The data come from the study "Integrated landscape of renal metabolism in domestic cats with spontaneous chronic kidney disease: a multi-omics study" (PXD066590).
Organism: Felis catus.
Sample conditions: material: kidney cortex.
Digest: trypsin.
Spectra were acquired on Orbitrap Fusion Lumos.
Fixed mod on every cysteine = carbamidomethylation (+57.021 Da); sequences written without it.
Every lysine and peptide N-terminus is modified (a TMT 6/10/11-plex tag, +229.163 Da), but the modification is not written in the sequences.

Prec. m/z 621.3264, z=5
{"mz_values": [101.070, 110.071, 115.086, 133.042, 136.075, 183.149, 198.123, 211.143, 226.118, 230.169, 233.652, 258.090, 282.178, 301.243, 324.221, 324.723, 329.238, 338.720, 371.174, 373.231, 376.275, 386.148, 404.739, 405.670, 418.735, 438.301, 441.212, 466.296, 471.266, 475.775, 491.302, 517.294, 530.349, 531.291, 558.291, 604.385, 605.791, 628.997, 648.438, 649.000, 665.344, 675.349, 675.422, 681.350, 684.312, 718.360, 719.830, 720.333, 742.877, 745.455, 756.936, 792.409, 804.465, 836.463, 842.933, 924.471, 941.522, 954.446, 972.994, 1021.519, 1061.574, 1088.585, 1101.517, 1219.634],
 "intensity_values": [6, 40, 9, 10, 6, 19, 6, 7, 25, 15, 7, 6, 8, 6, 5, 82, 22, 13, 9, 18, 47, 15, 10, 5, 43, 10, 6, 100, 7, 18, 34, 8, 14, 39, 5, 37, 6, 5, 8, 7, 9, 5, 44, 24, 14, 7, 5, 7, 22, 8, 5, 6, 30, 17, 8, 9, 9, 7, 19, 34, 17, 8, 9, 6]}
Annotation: Imm-Q (101.070) | Imm-H (110.071) | Imm-C(cam) (133.042) | Imm-Y (136.075) | int PI-CO (183.149) | int PQ-CO (198.123) | int PI (211.143) | int PQ (226.118) | cleaved tag (230.169) | b2++ (233.652) | int CP (258.090) | b3++ (282.178) | a1 (301.243) | b1 (329.238) | b4++ (338.720) | int PIC (371.174) | y1 (376.275) | int CPQ (386.148) | b5++ (418.735) | a2 (438.301) | b2 (466.296) | y6++ (471.266) | y2 (491.302) | b7++ (531.291) | int PPYTV (558.291) | y3 (604.385) | y14+++ (649.000) | y9-H2O++ (665.344) | y4 (675.422) | y15+++ (681.350) | y10++ (742.877) | y11++ (792.409) | y5 (804.465) | b5 (836.463) | y12++ (842.933) | y13++ (924.471) | y6 (941.522) | y14++ (972.994) | y15++ (1021.519) | b7 (1061.574) | y7 (1088.585) | y8 (1219.634)
Best hit: VHPICPQPPYTVHQMFHEALDK, 0.99
PTMs: only the fixed ones; Chemical formula: C136[13C]8H218N34[15N]2O36S2; Monoisotopic mass: 3101.5985 Da; Share of listed intensity explained: 76%; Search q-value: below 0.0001; Source protein: Long-chain-fatty-acid--CoA ligase ACSBG1 (ACSBG1, A0ABI7Z3X1); Protein positions: 162-183; Organism: Felis catus; Observed mass: 3101.596 Da; Stretches of unproven order: P6-Q7, H13-Q14